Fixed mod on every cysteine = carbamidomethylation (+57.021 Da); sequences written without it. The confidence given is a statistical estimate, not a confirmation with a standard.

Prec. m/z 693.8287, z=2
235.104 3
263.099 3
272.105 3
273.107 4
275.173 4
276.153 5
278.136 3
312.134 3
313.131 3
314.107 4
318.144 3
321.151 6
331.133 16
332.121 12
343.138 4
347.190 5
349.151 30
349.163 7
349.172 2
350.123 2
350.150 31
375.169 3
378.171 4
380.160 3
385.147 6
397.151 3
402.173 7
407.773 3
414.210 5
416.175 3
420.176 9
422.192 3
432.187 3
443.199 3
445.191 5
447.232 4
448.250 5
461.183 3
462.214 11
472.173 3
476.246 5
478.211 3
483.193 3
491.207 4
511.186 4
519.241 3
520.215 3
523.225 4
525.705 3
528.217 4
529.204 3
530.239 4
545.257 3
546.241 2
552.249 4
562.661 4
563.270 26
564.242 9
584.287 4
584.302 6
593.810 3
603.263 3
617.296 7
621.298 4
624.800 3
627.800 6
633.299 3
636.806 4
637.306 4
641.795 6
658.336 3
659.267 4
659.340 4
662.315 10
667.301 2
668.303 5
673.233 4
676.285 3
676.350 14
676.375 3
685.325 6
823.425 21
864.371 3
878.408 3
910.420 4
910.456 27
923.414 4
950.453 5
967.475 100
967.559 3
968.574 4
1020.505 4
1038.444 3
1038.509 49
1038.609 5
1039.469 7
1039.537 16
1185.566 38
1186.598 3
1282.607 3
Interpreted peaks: 276.153 -> y2, 321.151 -> a3, 332.121 -> b3-NH3, 347.190 -> y3, 349.151 -> b3, 402.173 -> b4-H2O, 445.191 -> y4-NH3, 462.214 -> y4, 545.257 -> y5-H2O, 546.241 -> b6-H2O, 563.270 -> y5, 564.242 -> b6, 584.287 -> y11-H2O^2, 627.800 -> y12-H2O^2, 636.806 -> y12^2, 637.306 -> y12^2 isotope, 658.336 -> y6-H2O, 676.350 -> y6, 685.325 -> p-NH3^2, 823.425 -> y7, 910.456 -> y8, 950.453 -> y9-NH3, 967.475 -> y9, 1020.505 -> y10-H2O, 1038.509 -> y10, 1185.566 -> y11
Peptide candidates:
- NSFAGSFLTDAEK (confidence 0.99)
Modifications: none; Formula: C61H91N15O22; Calculated monoisotopic mass: 1385.6463 Da; Precursor mass error: -2.5 ppm; Backbone bonds with an ion: 11 of 12; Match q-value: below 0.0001; Order not fixed by the main ion series: E12-K13

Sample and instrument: Sample source (organism): Caulobacter vibrioides NA1000. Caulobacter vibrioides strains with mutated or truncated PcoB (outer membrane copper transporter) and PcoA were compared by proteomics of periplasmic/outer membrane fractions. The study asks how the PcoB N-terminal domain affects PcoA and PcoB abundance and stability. Recorded for this sample: strain: NA1000; medium: PYE. Peptides were produced with trypsin as the protease. Instrument for these spectra: timsTOF Pro.